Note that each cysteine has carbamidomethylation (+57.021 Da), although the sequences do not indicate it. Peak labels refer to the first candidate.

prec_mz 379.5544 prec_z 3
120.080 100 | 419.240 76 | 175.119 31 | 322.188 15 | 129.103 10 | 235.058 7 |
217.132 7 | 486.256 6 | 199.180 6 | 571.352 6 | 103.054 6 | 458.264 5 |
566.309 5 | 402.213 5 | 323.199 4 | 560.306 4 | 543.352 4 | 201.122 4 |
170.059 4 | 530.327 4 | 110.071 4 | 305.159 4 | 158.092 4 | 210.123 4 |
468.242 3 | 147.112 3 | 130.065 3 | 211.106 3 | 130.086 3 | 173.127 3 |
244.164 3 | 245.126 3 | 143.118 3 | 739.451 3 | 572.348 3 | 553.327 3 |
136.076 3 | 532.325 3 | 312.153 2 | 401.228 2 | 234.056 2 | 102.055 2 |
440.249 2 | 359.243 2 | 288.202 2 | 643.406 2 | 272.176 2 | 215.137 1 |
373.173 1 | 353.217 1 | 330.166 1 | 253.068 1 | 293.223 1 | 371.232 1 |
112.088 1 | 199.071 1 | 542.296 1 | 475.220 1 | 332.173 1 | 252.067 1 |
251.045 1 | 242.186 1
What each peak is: 120.080 imm F, 419.240 y(3), 175.119 y(1), 322.188 y(2), 217.132 FP-CO internal, 571.352 b(5), 458.264 b(4), 566.309 y(4), 402.213 y(3)-NH3, 543.352 a(5), 201.122 SL internal, 305.159 y(2)-NH3, 158.092 y(1)-NH3, 210.123 y(3) 2+, 173.127 SL-CO internal, 245.126 FP internal, 553.327 b(5)-H2O, 312.153 ESL-H2O internal, 401.228 y(3)-H2O, 102.055 imm E, 440.249 b(4)-H2O, 353.217 b(3)-H2O, 330.166 ESL internal, 371.232 b(3), 112.088 imm R-NH3, 242.186 b(2)
Hits:
1) LKESLFPFR [99%]
Modifications: none
Formula: C55H85N13O13
Monoisotopic mass: 1135.6390 Da
Mass error: +2.1 ppm
Explained intensity: 72%
Bond coverage: 7 of 8
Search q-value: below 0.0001
Residues the ladder does not order: L1-K2

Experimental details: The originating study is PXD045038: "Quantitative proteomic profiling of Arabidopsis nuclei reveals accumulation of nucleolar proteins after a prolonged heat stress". Organism(s): Arabidopsis thaliana. Conditions of this sample: strain: Col-0; material: seedling nuclei; time: 15-day-old seedlings; medium: MS medium with 1% sucrose; extract: nuclear protein extract. Proteolytic enzyme: trypsin. MS used: Q Exactive Plus.